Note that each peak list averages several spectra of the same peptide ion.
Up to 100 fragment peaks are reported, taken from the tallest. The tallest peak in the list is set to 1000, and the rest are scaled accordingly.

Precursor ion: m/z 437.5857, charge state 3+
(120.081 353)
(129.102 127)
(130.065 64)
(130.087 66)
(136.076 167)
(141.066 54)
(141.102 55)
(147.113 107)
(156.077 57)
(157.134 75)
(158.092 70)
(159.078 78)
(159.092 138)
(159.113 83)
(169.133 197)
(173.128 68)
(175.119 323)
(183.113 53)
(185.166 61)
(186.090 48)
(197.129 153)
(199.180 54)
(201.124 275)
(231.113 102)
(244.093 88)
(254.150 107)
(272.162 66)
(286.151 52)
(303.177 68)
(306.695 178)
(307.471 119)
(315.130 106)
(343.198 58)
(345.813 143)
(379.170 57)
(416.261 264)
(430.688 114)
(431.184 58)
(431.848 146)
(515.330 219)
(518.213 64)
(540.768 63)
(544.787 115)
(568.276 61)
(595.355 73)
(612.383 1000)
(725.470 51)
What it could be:
* ASIADQLPVLQR, probability 0.99
PTMs: none
Monoisotopic mass: 1309.7354 Da
Protein match: Nitrate/nitrite transporter NarU (narU, P37758)
Residues: 240-251
Order not fixed by the main ion series: A1-S2, D5-Q6
Fragment matches: 141.07 [b2-H2O] | 158.09 [y1-NH3] | 159.08 [b2] | 169.13 [int. PV-CO] | 173.13 [int. SI-CO] | 175.12 [y1] | 183.11 [int. SI-H2O] | 197.13 [int. PV] | 201.12 [int. SI] | 244.09 [int. DQ] | 254.15 [b3-H2O] | 272.16 [b3] | 286.15 [y2-NH3] | 303.18 [y2] | 306.70 [y5^2] | 315.13 [int. ADQ] | 343.20 [b4] | 416.26 [y3] | 515.33 [y4] | 568.28 [b6-H2O] | 595.36 [y5-NH3] | 612.38 [y5] | 725.47 [y6]

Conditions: This sample is of Escherichia coli origin. Fragmentation | HCD.